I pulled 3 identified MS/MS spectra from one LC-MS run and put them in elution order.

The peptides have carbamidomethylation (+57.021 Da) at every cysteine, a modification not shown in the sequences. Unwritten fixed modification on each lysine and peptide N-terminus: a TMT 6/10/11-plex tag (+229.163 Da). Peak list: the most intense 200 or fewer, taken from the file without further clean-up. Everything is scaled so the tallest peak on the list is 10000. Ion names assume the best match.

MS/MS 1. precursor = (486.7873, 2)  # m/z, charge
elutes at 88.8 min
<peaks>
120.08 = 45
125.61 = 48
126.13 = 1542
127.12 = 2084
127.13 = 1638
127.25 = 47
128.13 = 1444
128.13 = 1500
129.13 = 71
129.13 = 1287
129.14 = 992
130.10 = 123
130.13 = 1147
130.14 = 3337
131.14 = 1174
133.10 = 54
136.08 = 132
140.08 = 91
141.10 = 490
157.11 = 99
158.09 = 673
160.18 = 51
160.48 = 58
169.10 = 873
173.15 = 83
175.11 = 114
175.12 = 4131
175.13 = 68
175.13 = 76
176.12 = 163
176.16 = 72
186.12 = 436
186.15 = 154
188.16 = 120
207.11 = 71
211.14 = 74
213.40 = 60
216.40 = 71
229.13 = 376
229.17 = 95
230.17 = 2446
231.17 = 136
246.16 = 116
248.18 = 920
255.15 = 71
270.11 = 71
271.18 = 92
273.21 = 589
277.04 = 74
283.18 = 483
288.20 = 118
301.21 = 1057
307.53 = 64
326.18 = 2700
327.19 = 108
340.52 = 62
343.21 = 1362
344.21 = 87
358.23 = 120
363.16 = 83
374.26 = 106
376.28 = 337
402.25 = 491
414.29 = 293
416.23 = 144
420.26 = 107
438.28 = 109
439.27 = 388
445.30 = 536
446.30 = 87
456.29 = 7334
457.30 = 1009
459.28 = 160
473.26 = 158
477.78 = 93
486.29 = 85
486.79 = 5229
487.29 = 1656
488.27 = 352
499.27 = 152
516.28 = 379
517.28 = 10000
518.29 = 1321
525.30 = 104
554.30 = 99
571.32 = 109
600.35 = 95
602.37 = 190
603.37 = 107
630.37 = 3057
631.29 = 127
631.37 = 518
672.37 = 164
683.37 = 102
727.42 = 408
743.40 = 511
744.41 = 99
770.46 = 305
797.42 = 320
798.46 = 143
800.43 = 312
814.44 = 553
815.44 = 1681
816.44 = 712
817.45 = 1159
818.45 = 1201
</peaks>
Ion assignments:
126.13,reporter
127.12,reporter
127.13,reporter
128.13,reporter
128.13,reporter
129.13,reporter
129.13,reporter
129.14,reporter
130.13,reporter
130.14,reporter
131.14,reporter
141.10,internal PA-CO
157.11,y1-H2O
158.09,y1-NH3
169.10,internal PA
175.12,y1
176.12,y1 isotope
211.14,internal LP
229.13,y2-NH3
230.17,intact tag
231.17,intact tag isotope
246.16,y2
273.21,a1
301.21,b1
326.18,y3-NH3
327.19,y3-NH3 isotope
343.21,y3
344.21,y3 isotope
374.26,a2
402.25,b2
438.28,y4-H2O
439.27,y4-NH3
456.29,y4
457.30,y4 isotope
477.78,precursor-H2O++
486.79,precursor++
487.29,precursor++ isotope
499.27,b3-H2O
517.28,b3
518.29,b3 isotope
554.30,y5-NH3
571.32,y5
602.37,a4
603.37,a4 isotope
630.37,b4
631.37,b4 isotope
672.37,y6
727.42,b5
770.46,a6
798.46,b6
Best match: ATDLPAR [near certain, 99%]
Cleavages seen: 6 of 6; From protein: Regulating synaptic membrane exocytosis protein 1 (RIMS1, Q86UR5); Measured neutral mass: 971.560 Da

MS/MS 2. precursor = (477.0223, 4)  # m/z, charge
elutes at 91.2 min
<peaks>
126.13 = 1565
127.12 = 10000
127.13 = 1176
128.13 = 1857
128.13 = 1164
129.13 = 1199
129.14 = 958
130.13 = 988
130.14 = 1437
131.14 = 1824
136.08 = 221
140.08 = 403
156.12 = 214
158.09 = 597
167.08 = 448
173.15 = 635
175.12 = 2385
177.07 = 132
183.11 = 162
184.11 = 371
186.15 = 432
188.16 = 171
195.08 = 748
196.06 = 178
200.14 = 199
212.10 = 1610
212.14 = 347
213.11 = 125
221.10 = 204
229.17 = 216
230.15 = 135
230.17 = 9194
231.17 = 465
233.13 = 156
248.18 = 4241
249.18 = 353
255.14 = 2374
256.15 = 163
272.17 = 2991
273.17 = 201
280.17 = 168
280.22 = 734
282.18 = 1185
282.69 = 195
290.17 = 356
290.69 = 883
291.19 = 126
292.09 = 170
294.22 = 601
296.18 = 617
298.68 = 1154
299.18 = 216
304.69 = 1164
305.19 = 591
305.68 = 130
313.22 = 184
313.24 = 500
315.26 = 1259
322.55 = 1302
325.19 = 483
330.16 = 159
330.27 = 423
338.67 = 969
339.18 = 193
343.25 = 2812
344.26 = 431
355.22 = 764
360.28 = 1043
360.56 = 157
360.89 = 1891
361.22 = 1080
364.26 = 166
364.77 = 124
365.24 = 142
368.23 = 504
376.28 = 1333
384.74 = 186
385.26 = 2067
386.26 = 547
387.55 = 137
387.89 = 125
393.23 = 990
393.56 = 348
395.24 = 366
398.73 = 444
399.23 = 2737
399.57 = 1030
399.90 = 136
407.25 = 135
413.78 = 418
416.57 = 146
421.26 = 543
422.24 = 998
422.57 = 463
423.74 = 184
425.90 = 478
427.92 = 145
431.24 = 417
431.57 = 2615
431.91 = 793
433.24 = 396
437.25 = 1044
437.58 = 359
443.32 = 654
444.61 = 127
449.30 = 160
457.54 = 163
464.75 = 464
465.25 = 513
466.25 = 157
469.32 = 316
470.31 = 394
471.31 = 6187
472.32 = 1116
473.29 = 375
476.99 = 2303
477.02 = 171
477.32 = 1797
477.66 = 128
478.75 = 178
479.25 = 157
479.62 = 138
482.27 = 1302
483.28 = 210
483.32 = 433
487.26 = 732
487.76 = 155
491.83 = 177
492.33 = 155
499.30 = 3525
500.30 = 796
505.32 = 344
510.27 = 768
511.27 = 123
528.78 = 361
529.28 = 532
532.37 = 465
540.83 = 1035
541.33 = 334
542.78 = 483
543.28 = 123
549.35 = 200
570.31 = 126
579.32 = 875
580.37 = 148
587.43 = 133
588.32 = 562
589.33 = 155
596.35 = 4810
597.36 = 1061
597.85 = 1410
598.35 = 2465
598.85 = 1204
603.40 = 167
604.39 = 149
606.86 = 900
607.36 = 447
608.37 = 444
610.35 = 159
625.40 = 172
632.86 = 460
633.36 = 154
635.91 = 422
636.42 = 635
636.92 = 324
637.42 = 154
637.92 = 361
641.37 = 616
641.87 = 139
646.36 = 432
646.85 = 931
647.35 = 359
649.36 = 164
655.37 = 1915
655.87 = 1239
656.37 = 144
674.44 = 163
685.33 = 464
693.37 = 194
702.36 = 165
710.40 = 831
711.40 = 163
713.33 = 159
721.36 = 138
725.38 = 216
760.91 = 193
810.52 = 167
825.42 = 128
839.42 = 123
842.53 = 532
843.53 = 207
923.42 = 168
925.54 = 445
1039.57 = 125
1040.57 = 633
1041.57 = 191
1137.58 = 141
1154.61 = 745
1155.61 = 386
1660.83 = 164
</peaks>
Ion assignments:
126.13,reporter
127.12,reporter
127.13,reporter
128.13,reporter
128.13,reporter
129.13,reporter
129.14,reporter
130.13,reporter
130.14,reporter
131.14,reporter
158.09,y1-NH3
175.12,y1
184.11,internal NP-CO
212.10,internal NP
213.11,internal NP isotope
230.17,intact tag
231.17,intact tag isotope
255.14,y2-NH3
256.15,y2-NH3 isotope
272.17,y2
273.17,y2 isotope
290.17,y5-NH3++
296.18,b3-NH3++
298.68,y5++
299.18,y5++ isotope
304.69,b3++
305.19,b3++ isotope
315.26,a1
322.55,b4+++
325.19,internal PNL
343.25,b1
344.26,b1 isotope
360.89,b5+++
361.22,b5+++ isotope
368.23,y3-NH3
385.26,y3
386.26,y3 isotope
399.23,b6+++
399.57,b6+++ isotope
399.90,b6+++ 2nd isotope
422.24,internal PNLP
433.24,y9+++
437.25,b7+++
437.58,b7+++ isotope
443.32,a2
471.31,b2
472.32,b2 isotope
473.29,internal KD
477.02,precursor++++
482.27,y4-NH3
483.28,y4-NH3 isotope
483.32,b4++
499.30,y4
500.30,y4 isotope
540.83,b5++
541.33,b5++ isotope
579.32,y5-NH3
580.37,a3
588.32,internal KDD
596.35,y5
597.36,y5 isotope
598.35,b6++
598.85,b6++ isotope
608.37,b3
610.35,internal HKD
646.36,b7-H2O++
646.85,b7-NH3++
647.35,b7-NH3++ isotope
649.36,y9++
655.37,b7++
655.87,b7++ isotope
656.37,b7++ 2nd isotope
693.37,y6-NH3
702.36,internal KDDN
710.40,y6
711.40,y6 isotope
725.38,internal HKDD
760.91,b9++
825.42,y7
923.42,y8-NH3
Best match: LQHKDDNPNLPR [near certain, 99%]
Cleavages seen: 11 of 11; From protein: Albumin (ALB, P02768); Measured neutral mass: 1904.060 Da

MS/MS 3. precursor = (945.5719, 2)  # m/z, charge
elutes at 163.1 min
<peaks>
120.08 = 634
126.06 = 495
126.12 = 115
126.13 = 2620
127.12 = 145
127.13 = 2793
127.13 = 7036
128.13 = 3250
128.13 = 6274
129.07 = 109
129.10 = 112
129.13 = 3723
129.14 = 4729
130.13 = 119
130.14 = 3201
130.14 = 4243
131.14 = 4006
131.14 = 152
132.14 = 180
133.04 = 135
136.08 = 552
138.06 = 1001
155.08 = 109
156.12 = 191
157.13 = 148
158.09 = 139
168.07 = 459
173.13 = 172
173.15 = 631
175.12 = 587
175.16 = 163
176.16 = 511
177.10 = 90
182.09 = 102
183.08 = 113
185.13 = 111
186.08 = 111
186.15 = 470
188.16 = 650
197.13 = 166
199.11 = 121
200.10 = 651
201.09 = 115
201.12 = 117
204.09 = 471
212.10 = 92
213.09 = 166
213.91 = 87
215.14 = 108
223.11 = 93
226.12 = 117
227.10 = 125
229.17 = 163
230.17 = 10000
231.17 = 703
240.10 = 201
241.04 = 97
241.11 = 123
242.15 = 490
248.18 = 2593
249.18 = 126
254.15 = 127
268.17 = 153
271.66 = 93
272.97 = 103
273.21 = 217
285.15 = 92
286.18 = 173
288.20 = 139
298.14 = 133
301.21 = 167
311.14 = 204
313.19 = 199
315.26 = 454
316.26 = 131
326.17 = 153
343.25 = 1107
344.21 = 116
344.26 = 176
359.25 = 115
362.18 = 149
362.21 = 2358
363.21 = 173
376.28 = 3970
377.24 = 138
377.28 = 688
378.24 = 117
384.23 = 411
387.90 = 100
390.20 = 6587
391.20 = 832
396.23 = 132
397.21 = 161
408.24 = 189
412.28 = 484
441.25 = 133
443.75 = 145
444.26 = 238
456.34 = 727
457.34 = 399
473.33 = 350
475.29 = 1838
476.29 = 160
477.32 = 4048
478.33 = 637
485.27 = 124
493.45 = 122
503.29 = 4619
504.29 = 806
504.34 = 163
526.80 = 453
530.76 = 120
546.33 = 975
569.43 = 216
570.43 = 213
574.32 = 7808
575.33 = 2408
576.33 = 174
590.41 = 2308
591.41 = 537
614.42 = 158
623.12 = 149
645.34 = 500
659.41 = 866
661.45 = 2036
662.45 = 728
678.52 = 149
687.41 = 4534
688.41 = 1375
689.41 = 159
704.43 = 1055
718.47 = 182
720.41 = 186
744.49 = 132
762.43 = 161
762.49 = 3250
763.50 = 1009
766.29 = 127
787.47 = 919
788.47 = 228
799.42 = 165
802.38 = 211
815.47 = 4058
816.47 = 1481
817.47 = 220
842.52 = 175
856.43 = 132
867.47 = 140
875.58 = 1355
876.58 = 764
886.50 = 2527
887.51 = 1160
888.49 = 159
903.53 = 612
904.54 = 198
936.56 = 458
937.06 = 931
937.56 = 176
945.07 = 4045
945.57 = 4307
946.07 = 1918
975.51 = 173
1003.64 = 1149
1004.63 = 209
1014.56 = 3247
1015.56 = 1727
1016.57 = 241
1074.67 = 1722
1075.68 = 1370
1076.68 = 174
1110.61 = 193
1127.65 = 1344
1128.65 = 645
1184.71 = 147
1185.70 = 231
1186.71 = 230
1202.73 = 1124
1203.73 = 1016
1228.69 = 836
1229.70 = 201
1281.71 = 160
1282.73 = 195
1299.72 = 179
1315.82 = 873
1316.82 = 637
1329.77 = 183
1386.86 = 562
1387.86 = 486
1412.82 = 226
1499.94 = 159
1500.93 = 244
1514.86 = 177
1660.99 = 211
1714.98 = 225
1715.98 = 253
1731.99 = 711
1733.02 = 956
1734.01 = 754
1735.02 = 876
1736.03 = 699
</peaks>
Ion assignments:
126.12,reporter
126.13,reporter
127.12,reporter
127.13,reporter
127.13,reporter
128.13,reporter
128.13,reporter
129.13,reporter
129.14,reporter
130.13,reporter
130.14,reporter
130.14,reporter
131.14,reporter
131.14,reporter
132.14,reporter isotope
133.04,imm. C(cam)
157.13,internal LA-CO
185.13,internal LA
197.13,internal IT-H2O
200.10,internal QA
215.14,internal IT
230.17,intact tag
231.17,intact tag isotope
242.15,internal LQ
268.17,internal ITA-H2O
286.18,internal ITA
313.19,internal ALQ
359.25,y1-NH3
362.21,a1
363.21,a1 isotope
376.28,y1
377.28,y1 isotope
384.23,internal ALQA
390.20,b1
391.20,b1 isotope
441.25,internal LQAQ
475.29,a2
476.29,a2 isotope
477.32,y2
478.33,y2 isotope
485.27,b2-H2O
503.29,b2
504.29,b2 isotope
546.33,a3
574.32,b3
575.33,b3 isotope
576.33,b3 2nd isotope
590.41,y3
591.41,y3 isotope
659.41,a4
661.45,y4
662.45,y4 isotope
687.41,b4
688.41,b4 isotope
689.41,b4 2nd isotope
744.49,y5-H2O
762.49,y5
763.50,y5 isotope
787.47,a5
788.47,a5 isotope
815.47,b5
816.47,b5 isotope
817.47,b5 2nd isotope
875.58,y6
876.58,y6 isotope
886.50,b6
887.51,b6 isotope
936.56,precursor-NH3++
937.06,precursor-NH3++ isotope
945.07,precursor++
945.57,precursor++ isotope
946.07,precursor++ 2nd isotope
1003.64,y7
1004.63,y7 isotope
1014.56,b7
1015.56,b7 isotope
1016.57,b7 2nd isotope
1074.67,y8
1075.68,y8 isotope
1076.68,y8 2nd isotope
1110.61,b8-NH3
1127.65,b8
1128.65,b8 isotope
1185.70,y9-NH3
1186.71,y9-NH3 isotope
1202.73,y9
1203.73,y9 isotope
1228.69,b9
1229.70,b9 isotope
1281.71,b10-H2O
1299.72,b10
1315.82,y10
1316.82,y10 isotope
1386.86,y11
1387.86,y11 isotope
1412.82,b11
1499.94,y12
1500.93,y12 isotope
Best match: CLALQAQITALTK isolated at M+1 [near certain, 99%]
Cleavages seen: 12 of 12; From protein: FK506-binding protein 15 (FKBP15, Q5T1M5); Measured neutral mass: 1889.129 Da (M+1 peak)

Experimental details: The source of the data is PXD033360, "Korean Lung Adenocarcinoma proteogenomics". The sample comes from Homo sapiens. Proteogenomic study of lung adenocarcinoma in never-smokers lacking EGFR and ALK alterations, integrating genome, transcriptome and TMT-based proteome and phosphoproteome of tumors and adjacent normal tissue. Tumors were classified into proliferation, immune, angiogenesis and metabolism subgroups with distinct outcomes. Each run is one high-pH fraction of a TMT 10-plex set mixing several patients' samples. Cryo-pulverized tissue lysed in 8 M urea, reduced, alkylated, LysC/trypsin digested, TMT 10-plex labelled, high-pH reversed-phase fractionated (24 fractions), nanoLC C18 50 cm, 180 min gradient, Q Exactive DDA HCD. Protease for the digest: trypsin. Recorded with HCD fragmentation (instrument: Q Exactive).